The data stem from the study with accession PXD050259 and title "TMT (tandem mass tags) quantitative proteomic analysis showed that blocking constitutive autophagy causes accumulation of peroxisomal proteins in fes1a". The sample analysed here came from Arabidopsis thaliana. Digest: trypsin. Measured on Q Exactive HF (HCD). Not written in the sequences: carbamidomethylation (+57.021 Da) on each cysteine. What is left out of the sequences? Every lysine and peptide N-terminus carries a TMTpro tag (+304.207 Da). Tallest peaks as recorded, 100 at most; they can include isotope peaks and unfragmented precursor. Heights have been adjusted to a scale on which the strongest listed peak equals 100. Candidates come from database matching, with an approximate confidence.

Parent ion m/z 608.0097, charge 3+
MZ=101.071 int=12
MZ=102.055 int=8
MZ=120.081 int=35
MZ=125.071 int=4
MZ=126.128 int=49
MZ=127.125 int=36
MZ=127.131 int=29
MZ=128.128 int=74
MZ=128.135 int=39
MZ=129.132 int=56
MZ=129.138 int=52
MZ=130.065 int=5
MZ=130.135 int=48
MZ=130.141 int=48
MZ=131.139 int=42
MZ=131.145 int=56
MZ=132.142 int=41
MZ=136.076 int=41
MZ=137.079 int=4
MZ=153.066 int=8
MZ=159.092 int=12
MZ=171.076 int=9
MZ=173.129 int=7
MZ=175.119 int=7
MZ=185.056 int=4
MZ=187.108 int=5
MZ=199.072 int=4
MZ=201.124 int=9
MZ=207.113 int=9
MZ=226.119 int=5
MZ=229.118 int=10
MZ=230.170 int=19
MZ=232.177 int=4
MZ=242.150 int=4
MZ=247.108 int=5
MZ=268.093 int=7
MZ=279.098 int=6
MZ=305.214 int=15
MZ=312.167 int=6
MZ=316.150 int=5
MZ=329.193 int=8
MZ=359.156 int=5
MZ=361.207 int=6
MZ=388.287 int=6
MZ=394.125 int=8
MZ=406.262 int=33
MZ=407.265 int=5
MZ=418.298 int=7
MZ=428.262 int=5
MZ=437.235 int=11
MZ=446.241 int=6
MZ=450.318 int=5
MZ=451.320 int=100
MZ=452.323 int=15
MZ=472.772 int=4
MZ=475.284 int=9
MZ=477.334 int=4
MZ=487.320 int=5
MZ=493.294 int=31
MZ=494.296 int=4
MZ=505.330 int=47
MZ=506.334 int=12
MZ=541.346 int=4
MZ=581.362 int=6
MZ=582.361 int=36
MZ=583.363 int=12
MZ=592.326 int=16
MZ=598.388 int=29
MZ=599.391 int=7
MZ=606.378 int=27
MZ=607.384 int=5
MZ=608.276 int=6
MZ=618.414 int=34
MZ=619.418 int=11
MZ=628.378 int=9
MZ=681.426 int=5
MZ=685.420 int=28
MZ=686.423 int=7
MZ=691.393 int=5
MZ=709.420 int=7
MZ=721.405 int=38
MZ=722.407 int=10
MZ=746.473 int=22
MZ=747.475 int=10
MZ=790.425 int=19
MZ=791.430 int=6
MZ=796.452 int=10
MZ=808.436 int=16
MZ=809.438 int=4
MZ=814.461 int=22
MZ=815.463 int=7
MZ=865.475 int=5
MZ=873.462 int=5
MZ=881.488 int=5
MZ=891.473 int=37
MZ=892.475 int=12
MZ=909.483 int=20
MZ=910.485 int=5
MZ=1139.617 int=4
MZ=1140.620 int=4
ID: TSLDSTVESFK
Match confidence: confident, 99%
Error: +3.1 ppm
Matched intensity: 70%
What each peak is:
102.055: Imm-E
120.081: Imm-F
126.128: reporter
127.125: reporter
127.131: reporter
128.128: reporter
128.135: reporter
129.132: reporter
129.138: reporter
130.135: reporter
130.141: reporter
131.139: reporter
131.145: reporter
132.142: reporter
173.129: internal SL-CO
201.124: internal SL
229.118: internal LD
305.214: whole tag
316.150: internal SLD
406.262: b1
407.265: b1 isotope
451.320: y1
452.323: y1 isotope
475.284: b2-H2O
493.294: b2
494.296: b2 isotope
581.362: y2-NH3
598.388: y2
599.391: y2 isotope
606.378: b3
607.384: b3 isotope
685.420: y3
686.423: y3 isotope
721.405: b4
722.407: b4 isotope
790.425: b5-H2O
791.430: b5-H2O isotope
796.452: y4-H2O
808.436: b5
809.438: b5 isotope
814.461: y4
815.463: y4 isotope
881.488: a6
891.473: b6-H2O
892.475: b6-H2O isotope
909.483: b6
910.485: b6 isotope
Likely co-fragmented peptide: SAEVSTEWSIVPGR/3 at m/z 607.99, with y1 175.119, y3 329.193, y4 428.262, y5 541.346, b3 592.326, y6 628.378, b4 691.393